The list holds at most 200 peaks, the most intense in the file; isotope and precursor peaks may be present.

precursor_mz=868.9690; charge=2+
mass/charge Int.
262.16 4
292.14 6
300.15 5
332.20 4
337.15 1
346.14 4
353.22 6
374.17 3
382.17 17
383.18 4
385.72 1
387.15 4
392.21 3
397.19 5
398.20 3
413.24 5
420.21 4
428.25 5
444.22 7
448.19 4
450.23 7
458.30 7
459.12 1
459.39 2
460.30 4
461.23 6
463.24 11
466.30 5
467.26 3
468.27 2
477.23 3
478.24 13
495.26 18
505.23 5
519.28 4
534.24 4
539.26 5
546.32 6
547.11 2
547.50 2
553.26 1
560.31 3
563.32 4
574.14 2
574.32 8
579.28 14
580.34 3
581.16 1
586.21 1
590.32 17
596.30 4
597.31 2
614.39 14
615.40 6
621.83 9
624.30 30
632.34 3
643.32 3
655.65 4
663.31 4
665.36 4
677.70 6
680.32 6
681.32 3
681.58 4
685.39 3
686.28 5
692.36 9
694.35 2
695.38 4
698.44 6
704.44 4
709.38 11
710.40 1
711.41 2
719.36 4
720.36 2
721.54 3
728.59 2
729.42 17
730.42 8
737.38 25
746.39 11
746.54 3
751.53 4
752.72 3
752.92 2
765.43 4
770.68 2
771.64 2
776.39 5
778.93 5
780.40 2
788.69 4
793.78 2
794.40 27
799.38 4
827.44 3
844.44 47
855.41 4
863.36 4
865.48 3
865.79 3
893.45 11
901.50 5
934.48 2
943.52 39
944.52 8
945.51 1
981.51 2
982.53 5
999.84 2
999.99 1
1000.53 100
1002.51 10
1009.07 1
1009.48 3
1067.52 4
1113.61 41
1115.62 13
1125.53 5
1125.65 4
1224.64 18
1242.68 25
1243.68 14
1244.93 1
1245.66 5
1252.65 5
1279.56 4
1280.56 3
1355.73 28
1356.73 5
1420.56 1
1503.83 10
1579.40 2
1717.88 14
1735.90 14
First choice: YAFLELGVDDGVIVAR
Match confidence: 99%
Formula: C80H125N19O24 | Calculated monoisotopic mass: 1735.9145 Da | Matched intensity: 53% | Bond coverage: 9 of 15 | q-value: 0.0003 | Observed mass: 1735.923 Da
Marked peaks: internal ELG at 300.15; internal AFL at 332.20; b3 at 382.17; internal GVDD at 387.15; y4 at 458.30; internal AFLE at 461.23; a4 at 467.26; b4 at 495.26; a5 at 596.30; y6 at 614.39; y12^2+ at 621.83; b5 at 624.30; y7-H2O at 711.41; b6-H2O at 719.36; b6-H2O iso1 at 720.36; y7 at 729.42; y7 iso1 at 730.42; b6 at 737.38; b7-H2O at 776.39; b7 at 794.40; y8 at 844.44; y9 at 943.52; y9 iso1 at 944.52; y10-H2O at 982.53; y10 at 1000.53; y11 at 1113.61; y12-H2O at 1224.64; y12 at 1242.68; y12 iso1 at 1243.68; y13 at 1355.73; y13 iso1 at 1356.73

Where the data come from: The protease here was trypsin. Acquisition instrument: timsTOF Pro.